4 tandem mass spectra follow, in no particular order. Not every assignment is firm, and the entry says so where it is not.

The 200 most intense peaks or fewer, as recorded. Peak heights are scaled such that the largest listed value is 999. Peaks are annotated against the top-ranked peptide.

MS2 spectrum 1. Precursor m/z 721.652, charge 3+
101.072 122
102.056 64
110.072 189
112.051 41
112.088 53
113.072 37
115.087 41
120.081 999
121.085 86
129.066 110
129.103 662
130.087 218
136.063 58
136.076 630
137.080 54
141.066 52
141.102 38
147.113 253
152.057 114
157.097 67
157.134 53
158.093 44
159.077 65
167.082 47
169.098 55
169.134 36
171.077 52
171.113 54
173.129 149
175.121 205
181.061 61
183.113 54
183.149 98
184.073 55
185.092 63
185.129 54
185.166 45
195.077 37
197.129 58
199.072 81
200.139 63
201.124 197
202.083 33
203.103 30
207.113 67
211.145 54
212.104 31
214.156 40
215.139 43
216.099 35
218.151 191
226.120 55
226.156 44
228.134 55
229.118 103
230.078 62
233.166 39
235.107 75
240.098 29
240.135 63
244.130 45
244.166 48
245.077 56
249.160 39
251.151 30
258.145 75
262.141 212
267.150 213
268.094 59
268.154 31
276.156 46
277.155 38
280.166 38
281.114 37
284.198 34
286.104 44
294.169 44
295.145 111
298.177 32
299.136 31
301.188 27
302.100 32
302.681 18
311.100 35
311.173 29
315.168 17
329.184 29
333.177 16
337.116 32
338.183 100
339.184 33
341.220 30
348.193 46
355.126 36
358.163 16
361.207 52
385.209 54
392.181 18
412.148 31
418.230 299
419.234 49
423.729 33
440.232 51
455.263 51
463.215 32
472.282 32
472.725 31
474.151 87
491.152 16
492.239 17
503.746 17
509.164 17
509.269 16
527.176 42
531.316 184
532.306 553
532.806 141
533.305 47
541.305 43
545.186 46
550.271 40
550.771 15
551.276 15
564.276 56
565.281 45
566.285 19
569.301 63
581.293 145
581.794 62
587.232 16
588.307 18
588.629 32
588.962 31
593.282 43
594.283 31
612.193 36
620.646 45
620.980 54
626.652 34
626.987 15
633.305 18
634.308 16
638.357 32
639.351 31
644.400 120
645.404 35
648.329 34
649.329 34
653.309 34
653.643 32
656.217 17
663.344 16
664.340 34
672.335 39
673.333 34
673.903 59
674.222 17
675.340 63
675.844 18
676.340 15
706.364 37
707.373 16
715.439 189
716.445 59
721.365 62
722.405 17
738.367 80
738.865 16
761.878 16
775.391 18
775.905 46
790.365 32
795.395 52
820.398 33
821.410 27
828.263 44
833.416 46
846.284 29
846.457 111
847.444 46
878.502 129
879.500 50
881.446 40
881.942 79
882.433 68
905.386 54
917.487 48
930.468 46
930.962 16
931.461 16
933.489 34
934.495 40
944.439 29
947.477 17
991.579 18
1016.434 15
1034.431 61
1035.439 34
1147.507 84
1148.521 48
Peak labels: 147.113 y1, 262.141 y2, 361.207 y3, 418.230 y4, 531.316 y5, 644.400 y6, 715.439 y7, 878.502 y8, 991.579 y9, 129.103 y1-18, 130.087 y1-17, 244.130 y2-18, 199.072 b2-98, 286.104 b3-98, 545.186 b6-98, 846.284 b9-98, 102.056 a1, 284.198 ILG internal, 302.100 GDE internal, 348.193 LYA internal, 385.209 LGVD internal, 392.181 DLY internal, 136.076 immonium Y, 137.080 immonium Y M+1, 419.234 y4 M+1, 645.404 y6 M+1, 716.445 y7 M+1, 879.500 y8 M+1
First choice: (ac)-SS(ph)SSGDEGDLDLYAILGVDK - weak, 45%; (ac)-SSS(ph)SGDEGDLDLYAILGVDK - very weak, 25%; (ac)-S(ph)SSSGDEGDLDLYAILGVDK - very weak, 15%; (ac)-SSSS(ph)GDEGDLDLYAILGVDK - very weak, 15%
Localization is not certain.

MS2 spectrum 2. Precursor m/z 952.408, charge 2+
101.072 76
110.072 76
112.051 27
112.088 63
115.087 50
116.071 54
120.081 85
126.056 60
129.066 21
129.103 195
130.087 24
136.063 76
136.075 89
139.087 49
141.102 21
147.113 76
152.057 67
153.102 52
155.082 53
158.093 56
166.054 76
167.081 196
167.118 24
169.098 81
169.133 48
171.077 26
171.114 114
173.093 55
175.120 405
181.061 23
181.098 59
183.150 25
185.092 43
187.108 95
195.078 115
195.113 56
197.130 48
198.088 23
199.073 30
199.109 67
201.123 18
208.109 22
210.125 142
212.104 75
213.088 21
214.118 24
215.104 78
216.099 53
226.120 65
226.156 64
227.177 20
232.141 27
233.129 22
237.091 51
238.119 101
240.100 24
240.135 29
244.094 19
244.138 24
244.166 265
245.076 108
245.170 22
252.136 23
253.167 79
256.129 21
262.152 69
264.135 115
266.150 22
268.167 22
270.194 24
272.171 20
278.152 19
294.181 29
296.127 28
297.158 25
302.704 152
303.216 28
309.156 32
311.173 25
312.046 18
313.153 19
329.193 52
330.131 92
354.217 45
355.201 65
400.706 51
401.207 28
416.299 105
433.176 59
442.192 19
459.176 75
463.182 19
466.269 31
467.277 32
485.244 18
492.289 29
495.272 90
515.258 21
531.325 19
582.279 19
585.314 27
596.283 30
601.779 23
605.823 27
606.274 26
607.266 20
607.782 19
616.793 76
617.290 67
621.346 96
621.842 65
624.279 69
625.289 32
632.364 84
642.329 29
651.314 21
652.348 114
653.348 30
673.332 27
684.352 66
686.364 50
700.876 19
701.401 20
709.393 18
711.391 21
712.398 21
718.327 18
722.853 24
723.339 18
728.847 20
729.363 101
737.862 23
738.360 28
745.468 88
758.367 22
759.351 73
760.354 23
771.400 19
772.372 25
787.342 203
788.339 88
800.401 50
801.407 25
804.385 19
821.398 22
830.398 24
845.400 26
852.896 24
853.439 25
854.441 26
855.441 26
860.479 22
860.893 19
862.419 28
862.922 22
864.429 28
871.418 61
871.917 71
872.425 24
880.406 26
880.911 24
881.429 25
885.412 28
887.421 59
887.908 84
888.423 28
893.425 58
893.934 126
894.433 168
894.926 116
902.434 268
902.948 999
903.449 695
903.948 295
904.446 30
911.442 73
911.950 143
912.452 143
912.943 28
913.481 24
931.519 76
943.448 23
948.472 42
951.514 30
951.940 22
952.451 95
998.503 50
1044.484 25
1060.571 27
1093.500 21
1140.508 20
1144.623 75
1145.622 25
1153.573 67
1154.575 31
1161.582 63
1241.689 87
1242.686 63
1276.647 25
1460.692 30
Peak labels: 175.120 y1, 303.216 y2, 416.299 y3, 531.325 y4, 632.364 y5, 745.468 y6, 860.479 y7, 931.519 y8, 466.269 y8^2+, 1060.571 y9, 1276.647 y11, 158.093 y1-17, 673.332 y12-18^2+, 1460.692 y13-18, 804.385 y14-18^2+, 852.896 y15-18^2+, 181.098 b2-98, 112.088 immonium R-17
First choice: T(ph)PM(ox)DSDTEADLTDIKR - very weak, 35%; TPM(ox)DS(ph)DTEADLTDIKR - very weak, 35%; TPM(ox)DSDT(ph)EADLTDIKR - very weak, 15%
Localization is not certain.

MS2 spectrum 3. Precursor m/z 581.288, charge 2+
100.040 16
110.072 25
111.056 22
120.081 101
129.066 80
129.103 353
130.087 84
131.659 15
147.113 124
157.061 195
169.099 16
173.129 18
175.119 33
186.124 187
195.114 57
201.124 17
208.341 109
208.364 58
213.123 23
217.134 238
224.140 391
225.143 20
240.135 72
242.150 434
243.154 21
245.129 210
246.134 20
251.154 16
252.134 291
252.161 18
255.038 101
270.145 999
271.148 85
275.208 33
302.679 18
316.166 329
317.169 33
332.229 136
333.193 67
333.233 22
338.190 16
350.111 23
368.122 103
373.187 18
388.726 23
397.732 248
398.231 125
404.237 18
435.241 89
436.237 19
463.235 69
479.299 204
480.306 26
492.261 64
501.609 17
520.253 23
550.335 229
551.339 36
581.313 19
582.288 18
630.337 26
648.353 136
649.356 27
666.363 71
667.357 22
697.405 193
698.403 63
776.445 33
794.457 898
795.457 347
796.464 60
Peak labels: 147.113 y1, 275.208 y2, 332.229 y3, 479.299 y4, 550.335 y5, 697.405 y6, 794.457 y7, 397.732 y7^2+, 255.038 b2, 368.122 b3, 129.103 y1-18, 130.087 y1-17, 157.061 b2-98, 270.145 b3-98, 350.111 b3-18, 186.124 GK internal, 217.134 PF-28 internal, 245.129 PF internal, 316.166 PFA internal, 333.193 FGK internal, 463.235 PFAF internal, 520.253 PFAFG internal, 648.353 PFAFGK internal, 120.081 immonium F, 246.134 PF internal M+1, 271.148 b3-98 M+1, 317.169 PFA internal M+1, 333.233 y3 M+1, 398.231 y7^2+ M+1, 480.306 y4 M+1, 551.339 y5 M+1, 649.356 PFAFGK internal M+1, 698.403 y6 M+1, 795.457 y7 M+1, 796.464 y7 M+2
First choice: SS(ph)LPFAFGKK - weak, 55%; S(ph)SLPFAFGKK - weak, 40%
Localization is not certain.

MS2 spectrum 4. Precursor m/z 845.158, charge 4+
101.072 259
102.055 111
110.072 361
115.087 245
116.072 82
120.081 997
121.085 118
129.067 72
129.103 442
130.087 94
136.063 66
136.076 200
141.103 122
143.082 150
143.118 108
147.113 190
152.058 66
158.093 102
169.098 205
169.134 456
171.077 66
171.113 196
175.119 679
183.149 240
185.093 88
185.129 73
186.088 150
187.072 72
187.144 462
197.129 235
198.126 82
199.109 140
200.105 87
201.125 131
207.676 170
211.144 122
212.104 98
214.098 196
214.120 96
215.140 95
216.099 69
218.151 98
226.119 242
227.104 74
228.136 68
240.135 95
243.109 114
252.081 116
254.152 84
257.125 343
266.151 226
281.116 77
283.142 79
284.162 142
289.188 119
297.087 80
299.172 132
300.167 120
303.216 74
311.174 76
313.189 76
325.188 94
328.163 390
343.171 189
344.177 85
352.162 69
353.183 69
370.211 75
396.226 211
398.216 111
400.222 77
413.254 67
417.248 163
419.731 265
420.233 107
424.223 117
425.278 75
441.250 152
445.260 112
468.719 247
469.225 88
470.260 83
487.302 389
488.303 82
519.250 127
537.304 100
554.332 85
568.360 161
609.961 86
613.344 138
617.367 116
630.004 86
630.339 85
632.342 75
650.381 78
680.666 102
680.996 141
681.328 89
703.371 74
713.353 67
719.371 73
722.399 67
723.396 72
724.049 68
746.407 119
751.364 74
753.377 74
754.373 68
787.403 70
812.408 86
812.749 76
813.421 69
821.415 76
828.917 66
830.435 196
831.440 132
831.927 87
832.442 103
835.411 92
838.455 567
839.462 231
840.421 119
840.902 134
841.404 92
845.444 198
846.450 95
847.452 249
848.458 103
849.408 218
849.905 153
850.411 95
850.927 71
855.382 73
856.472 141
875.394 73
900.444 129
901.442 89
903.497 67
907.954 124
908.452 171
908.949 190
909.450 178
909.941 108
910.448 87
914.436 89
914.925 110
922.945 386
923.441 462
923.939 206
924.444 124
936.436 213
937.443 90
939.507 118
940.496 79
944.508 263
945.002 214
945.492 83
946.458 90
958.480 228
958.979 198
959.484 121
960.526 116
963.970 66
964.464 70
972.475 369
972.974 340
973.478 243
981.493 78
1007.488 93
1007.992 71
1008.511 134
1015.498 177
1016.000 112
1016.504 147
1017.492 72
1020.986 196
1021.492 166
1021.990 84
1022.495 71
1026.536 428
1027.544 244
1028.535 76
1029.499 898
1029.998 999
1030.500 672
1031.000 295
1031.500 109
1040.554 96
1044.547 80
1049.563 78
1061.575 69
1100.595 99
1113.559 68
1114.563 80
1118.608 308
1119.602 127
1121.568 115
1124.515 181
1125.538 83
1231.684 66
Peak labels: 175.119 y1, 303.216 y2, 487.302 y4, 936.436 y8, 468.719 y8^2+, 519.250 y9^2+, 1124.515 y10, 840.902 y15^2+, 908.452 y25^3+, 328.163 b6^2+, 981.493 b9, 849.408 b16^2+, 922.945 b17^2+, 972.475 b18^2+, 1029.499 b19^2+, 158.093 y1-17, 613.344 y6-98, 838.455 y8-98, 419.731 y8-98^2+, 939.507 y9-98, 470.260 y9-98^2+, 1026.536 y10-98, 753.377 b14-18^2+, 914.436 b17-17^2+, 963.970 b18-17^2+, 1020.986 b19-17^2+, 101.072 a1, 216.099 a2, 266.151 PVS-18 internal, 283.142 PQG internal, 284.162 PVS internal, 311.174 VNP internal, 313.189 PSK internal, 424.223 PQTP internal, 120.081 immonium F, 121.085 immonium F M+1, 420.233 y8-98^2+ M+1, 469.225 y8^2+ M+1, 488.303 y4 M+1, 839.462 y8-98 M+1, 841.404 y15^2+ M+1, 849.905 b16^2+ M+1, 850.411 b16^2+ M+2, 923.441 b17^2+ M+1, 923.939 b17^2+ M+2, 924.444 b17^2+ M+3, 937.443 y8 M+1, 964.464 b18-17^2+ M+1, 972.974 b18^2+ M+1, 973.478 b18^2+ M+2, 1021.492 b19-17^2+ M+1, 1021.990 b19-17^2+ M+2, 1022.495 b19-17^2+ M+3, 1027.544 y10-98 M+1, 1029.998 b19^2+ M+1, 1030.500 b19^2+ M+2, 1031.000 b19^2+ M+3
First choice: QDGTRPQTPMRPGTSSFVNPVSTPQGS(ph)PSKR - strong, 90%
Share of listed intensity explained: 43%
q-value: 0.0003

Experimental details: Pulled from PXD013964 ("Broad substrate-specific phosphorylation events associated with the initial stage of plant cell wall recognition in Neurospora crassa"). The sample was obtained from Neurospora crassa. The proteins had been digested by trypsin. The mass spectrometer used for acquisition was Q Exactive.